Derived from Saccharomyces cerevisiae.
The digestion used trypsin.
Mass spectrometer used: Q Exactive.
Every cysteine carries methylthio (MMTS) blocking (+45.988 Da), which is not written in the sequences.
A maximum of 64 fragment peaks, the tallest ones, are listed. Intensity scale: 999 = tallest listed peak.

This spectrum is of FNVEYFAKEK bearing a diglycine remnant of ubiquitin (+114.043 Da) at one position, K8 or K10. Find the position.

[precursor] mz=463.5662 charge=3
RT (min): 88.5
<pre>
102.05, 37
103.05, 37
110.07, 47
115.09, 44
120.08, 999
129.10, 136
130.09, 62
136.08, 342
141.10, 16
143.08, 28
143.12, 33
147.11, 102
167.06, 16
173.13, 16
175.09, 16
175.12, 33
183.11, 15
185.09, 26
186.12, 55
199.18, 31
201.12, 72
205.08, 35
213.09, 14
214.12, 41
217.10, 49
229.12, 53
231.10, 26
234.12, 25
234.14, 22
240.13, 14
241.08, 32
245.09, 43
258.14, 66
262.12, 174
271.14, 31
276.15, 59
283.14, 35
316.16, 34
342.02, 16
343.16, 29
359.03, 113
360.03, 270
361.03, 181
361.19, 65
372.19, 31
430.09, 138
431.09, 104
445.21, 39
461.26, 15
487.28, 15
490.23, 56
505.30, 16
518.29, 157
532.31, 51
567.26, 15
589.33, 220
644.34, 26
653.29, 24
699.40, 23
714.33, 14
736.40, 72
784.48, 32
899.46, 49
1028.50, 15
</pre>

Placement on K8 fits y1 at 147.11 and y2 at 276.15; placement on K10 does not. Site assignment: K8 (FNVEYFAK(gg)EK).

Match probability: 90%
Peaks accounted for: 102.05 = imm. E; 120.08 = imm. F; 129.10 = y1-H2O; 130.09 = y1-NH3; 136.08 = imm. Y; 147.11 = y1; 186.12 = internal NV-CO; 201.12 = internal VE-CO; 214.12 = internal NV; 229.12 = internal VE; 234.12 = a2; 245.09 = b2-NH3; 258.14 = y2-H2O; 262.12 = b2; 276.15 = y2; 343.16 = internal NVE; 361.19 = b3; 372.19 = internal K(gg)E; 490.23 = b4; 518.29 = y3; 589.33 = y4; 653.29 = b5; 736.40 = y5; 899.46 = y6; 1028.50 = y7